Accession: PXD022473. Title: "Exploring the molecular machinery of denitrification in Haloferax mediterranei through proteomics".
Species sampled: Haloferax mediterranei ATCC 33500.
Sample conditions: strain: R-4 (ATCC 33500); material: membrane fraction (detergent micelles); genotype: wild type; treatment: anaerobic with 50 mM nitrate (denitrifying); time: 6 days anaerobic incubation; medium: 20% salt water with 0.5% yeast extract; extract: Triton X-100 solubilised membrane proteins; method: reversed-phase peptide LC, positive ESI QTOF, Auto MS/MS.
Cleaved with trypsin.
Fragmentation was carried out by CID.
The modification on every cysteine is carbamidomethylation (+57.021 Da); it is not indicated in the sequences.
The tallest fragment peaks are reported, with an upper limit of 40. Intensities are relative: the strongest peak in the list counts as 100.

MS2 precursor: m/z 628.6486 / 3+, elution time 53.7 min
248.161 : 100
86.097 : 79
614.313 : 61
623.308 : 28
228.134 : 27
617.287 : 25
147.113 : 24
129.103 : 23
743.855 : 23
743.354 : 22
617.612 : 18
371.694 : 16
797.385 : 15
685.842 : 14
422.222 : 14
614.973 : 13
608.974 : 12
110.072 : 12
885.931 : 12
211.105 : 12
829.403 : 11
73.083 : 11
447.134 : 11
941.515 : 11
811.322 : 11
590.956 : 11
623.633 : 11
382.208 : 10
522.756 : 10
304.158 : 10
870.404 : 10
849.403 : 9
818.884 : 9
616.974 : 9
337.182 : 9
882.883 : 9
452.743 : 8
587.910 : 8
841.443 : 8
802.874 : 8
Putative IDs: {"LNK[Carbamyl]DSDEVVVHELDTK": "90%"}
PTMs: carbamylation on K3
Formula: C79H130N22O31
Theoretical neutral mass: 1882.9272 Da
Matched intensity: 55%
Cleavages seen: 8 of 15
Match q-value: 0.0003
Source protein: Small ribosomal subunit protein eS24 (rps24E, I3R620)
Residues: 43-58
Neutral mass: 1882.924 Da
Residues the ladder does not order: S5-V9, H11-D14
Assigned peaks:
- imm L/I, 86.097
- imm H, 110.072
- y1-18, 129.103
- y1, 147.113
- b2-17, 211.105
- b2, 228.134
- y2, 248.161
- y6^2, 371.694
- b3-17, 382.208
- internal-DSDE, 447.134
- y15^3, 590.956
- y12^2, 685.842
- y13^2, 743.354
- y13^2 M+1, 743.855
- b14^2, 818.884
- y7, 841.443
- y15^2, 885.931